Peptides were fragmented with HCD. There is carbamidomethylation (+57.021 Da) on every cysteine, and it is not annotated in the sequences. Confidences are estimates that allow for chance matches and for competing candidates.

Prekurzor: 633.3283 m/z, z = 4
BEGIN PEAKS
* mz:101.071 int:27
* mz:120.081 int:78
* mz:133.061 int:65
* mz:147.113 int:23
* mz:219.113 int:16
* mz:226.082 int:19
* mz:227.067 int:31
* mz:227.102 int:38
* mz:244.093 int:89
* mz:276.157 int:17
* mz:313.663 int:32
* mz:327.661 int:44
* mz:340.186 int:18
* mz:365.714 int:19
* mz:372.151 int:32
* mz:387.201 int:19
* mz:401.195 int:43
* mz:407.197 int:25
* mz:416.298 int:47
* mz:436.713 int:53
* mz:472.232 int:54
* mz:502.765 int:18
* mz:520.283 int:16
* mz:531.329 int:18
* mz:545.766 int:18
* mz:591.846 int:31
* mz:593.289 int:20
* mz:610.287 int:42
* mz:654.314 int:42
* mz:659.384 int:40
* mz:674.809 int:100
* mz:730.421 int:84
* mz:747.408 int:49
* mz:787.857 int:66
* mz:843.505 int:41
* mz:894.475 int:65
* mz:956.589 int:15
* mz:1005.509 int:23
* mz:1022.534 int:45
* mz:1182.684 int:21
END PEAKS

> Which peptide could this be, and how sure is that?
M[Oxidation]VRGGHFAAFEEPELLAQDIRK
Reliability: secure

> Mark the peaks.
674.809 → b12++
244.093 → internal QD
730.421 → y6
120.081 → imm F
787.857 → b14++
472.232 → b9++
436.713 → b8++
416.298 → y3
327.661 → b6++
401.195 → b7++
654.314 → b6
610.287 → b11++
843.505 → y7
659.384 → y5
227.102 → internal EP
591.846 → y10++
101.071 → imm Q
407.197 → b11+++
147.113 → y1
1182.684 → y10
365.714 → y6++
531.329 → y4
545.766 → b10++
340.186 → internal PEL
219.113 → a2
956.589 → y8

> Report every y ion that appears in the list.
y1, y3, y4, y5, y6, y7, y8 and y10.